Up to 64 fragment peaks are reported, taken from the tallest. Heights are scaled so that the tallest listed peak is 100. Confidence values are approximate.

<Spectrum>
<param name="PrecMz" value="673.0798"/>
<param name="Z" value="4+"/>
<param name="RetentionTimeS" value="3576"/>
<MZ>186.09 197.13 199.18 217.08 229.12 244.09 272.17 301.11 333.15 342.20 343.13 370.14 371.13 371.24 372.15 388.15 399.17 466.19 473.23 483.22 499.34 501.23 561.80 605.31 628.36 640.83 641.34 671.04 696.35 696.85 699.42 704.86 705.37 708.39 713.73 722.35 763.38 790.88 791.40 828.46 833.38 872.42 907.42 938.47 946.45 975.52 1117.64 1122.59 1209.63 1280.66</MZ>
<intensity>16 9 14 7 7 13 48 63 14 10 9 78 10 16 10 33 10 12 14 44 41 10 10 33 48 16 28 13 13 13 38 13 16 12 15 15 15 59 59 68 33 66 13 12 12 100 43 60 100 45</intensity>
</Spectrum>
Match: [Carbamidomethyl]-GGESIFGQLYGDQASFFEAEKVPR - 65%
Identified fragments:
  272.17 y2
  371.24 y3
  499.34 y4
  699.42 y6
  828.46 y7
  975.52 y8
  1122.59 y9
  561.80 y9^2
  1209.63 y10
  605.31 y10^2
  1280.66 y11
  640.83 y11^2
  704.86 y12^2
  790.88 y14^2
  872.42 y15^2
  301.11 b3
  388.15 b4
  501.23 b5
  833.38 b8
  946.45 b9
  696.35 y12-NH3^2
  370.14 b4-H2O
  483.22 b5-H2O
  473.23 a5
  186.09 int(GQ)
  197.13 int(VP)
  217.08 int(ES)
  244.09 int(DQ)
  333.15 int(FGQ)
  372.15 int(GDQA)
  696.85 y12-NH3^2 isotope

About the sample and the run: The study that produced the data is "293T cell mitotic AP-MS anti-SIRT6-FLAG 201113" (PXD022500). The biological material was derived from Homo sapiens. Sample conditions: strain: HEK293T; material: cells; treatment: paclitaxel (mitotic arrest); time: mitosis; medium: DMEM with 10% fetal bovine serum; extract: anti-FLAG immunoprecipitation, in-gel digest. The proteins were cleaved with trypsin. Run on Q Exactive HF, fragmented with HCD.